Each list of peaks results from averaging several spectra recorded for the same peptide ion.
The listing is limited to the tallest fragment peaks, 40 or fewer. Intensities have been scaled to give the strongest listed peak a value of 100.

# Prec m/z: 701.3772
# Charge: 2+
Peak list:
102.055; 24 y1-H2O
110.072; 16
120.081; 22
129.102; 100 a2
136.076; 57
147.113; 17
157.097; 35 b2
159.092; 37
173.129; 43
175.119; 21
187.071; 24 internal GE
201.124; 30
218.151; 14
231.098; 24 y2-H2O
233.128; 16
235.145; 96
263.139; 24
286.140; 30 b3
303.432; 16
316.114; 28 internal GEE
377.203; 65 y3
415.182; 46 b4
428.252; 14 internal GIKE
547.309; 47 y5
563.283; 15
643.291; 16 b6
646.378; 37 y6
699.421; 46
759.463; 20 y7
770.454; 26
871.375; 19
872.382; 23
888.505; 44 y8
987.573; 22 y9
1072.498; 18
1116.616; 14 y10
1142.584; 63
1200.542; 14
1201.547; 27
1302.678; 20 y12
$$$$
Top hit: VGEEVEIVGIKET, very high
Elemental formula: C61H104N14O23 | Monoisotopic mass: 1400.7399 Da | Share of listed intensity explained: 48%

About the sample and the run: Origin (species): Escherichia coli. The experiment used HCD for fragmentation.